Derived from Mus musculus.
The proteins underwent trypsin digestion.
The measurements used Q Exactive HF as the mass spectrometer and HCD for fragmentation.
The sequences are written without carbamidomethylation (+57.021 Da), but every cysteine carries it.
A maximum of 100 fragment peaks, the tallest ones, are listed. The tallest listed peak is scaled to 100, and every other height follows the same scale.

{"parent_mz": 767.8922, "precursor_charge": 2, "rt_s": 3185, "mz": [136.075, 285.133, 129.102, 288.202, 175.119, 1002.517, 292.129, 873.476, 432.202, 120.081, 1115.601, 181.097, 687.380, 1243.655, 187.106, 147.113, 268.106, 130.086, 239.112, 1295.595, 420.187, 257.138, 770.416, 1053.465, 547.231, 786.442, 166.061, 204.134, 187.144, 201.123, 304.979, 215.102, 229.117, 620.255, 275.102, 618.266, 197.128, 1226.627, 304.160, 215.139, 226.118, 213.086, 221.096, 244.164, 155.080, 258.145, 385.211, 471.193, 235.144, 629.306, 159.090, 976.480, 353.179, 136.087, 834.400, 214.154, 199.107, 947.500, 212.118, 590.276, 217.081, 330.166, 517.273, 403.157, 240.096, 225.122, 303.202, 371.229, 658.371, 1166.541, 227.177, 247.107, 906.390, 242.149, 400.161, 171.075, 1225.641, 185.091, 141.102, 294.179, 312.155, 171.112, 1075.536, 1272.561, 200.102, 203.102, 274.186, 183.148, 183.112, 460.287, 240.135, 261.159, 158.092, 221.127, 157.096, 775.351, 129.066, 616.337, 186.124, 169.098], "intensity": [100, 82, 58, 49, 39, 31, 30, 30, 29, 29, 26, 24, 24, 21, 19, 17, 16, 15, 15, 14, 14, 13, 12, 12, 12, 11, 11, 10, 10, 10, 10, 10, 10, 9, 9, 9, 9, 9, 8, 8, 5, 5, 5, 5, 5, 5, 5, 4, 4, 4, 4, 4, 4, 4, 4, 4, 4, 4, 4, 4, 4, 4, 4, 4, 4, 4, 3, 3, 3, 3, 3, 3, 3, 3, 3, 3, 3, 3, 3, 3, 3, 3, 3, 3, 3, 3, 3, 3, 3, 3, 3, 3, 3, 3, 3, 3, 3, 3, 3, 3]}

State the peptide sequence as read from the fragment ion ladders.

At charge 2+, a precursor m/z of 767.8922 gives a neutral mass of 1533.770 Da.

Reading the y ions from the C-terminus, with water plus a proton (19.018) as the start:
y1 175.119: +156.101 = R
y2 288.202: +113.083 = L/I
y4 517.273: +229.071 = a gap that may be D + N (this step gives no order)
y5 616.337: +99.064 = V
y6 687.380: +71.043 = A
y7 786.442: +99.062 = V
y8 873.476: +87.034 = S
y9 1002.517: +129.041 = E
y10 1115.601: +113.084 = L/I
y11 1243.655: +128.054 = Q
From the last y ion to the whole peptide (MH+): 291.12 = a gap that may be Q + Y (this step gives no order)

b series (read from the N-terminus; start 1.007, a proton):
b2 292.129: +291.122 = a gap that may be Q + Y (this step gives no order)
b3 420.187: +128.058 = Q

The steps fix <291.122>QLESVAV<229.071>LR, where a mass stands for residues that they leave open. Leu and Ile weigh the same, so both are written L.

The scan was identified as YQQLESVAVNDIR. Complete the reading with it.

Gap 291.122 -> YQ (291.122)
Gap 229.071 -> ND (229.070)
Whole peptide: calculated 1533.779 Da, measured 1533.770.

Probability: 99%
Assignments:
136.075  imm Y
158.092  y1-17
175.119  y1
240.135  int. SVA-18
258.145  int. SVA
275.102  b2-17
288.202  y2
292.129  b2
312.155  int. LES-18
330.166  int. LES
385.211  y7-17^2
403.157  b3-17
420.187  b3
517.273  y4
616.337  y5
687.380  y6
786.442  y7
873.476  y8
1002.517  y9
1115.601  y10
1225.641  y11-18
1226.627  y11-17
1243.655  y11